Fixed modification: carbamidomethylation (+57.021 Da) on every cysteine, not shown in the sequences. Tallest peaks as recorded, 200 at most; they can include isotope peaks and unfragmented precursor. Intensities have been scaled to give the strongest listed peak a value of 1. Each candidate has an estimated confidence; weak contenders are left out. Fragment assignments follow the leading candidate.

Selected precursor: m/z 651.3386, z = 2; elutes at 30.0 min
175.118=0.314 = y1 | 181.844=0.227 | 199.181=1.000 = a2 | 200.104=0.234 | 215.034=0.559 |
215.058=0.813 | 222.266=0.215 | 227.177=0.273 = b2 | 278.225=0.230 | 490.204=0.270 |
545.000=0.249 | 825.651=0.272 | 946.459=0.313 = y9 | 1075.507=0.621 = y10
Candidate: IIENSAEDLAAR
Confidence: highly likely
Mods: none
Chemical formula: C54H92N16O21
Calculated monoisotopic mass: 1300.6623 Da
Share of listed intensity explained: 45%
Cleavages seen: 3 of 11
Protein: Homoserine dehydrogenase (hom, P9WPX1)
Residues: 25-36
Measured neutral mass: 1300.663 Da

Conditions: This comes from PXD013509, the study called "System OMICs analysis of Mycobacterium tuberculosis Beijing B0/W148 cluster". In terms of species, the sample is from Mycobacterium tuberculosis. Digestion protease: trypsin. For these measurements the instrument was Q Exactive.